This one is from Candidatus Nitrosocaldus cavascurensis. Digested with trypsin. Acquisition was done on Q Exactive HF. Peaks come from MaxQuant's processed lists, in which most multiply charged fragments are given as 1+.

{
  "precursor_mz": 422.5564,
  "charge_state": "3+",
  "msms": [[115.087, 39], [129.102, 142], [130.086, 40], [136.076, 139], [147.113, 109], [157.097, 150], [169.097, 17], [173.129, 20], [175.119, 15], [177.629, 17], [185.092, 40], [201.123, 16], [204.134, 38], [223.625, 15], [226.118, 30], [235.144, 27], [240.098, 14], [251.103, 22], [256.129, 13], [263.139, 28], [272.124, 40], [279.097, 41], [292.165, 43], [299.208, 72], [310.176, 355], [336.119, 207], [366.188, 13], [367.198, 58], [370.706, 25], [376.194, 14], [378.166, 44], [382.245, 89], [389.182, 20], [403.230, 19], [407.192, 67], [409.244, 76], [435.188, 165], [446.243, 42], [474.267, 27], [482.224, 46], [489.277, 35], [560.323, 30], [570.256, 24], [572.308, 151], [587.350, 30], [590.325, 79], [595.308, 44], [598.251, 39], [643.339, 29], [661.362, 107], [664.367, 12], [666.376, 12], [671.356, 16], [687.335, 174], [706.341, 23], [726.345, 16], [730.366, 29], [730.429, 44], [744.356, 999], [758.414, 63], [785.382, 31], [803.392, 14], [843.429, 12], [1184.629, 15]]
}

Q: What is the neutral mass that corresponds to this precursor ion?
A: First m/z − 1.00728, then × 3: 1264.647 Da.

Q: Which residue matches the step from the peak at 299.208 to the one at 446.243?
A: Gap: 147.035 | Match: methionine (M) with oxidation | Residue mass: 147.035

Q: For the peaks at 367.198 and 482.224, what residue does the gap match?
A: For a gap of 115.026, the match is aspartate (D), with residue mass 115.027.

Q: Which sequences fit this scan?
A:
1) KGIM[+15.9949]PQIDYGK (confident)

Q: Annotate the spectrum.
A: 147.113 = y1 +K, 204.134 = y2 +G, 367.198 = y3 +Y, 482.224 = y4 +D, 595.308 = y5 +I, 299.208 = b3 +KGI, 446.243 = b4 +M[+15.9949], 223.625 = b4++, 671.356 = b6 +PQ, 129.102 = y1-H2O, 130.086 = y1-NH3, 706.341 = y6-NH3, 803.392 = y7-NH3, 169.097 = b2-NH3, 382.245 = b4-CH4SO, 136.076 = imm(Y)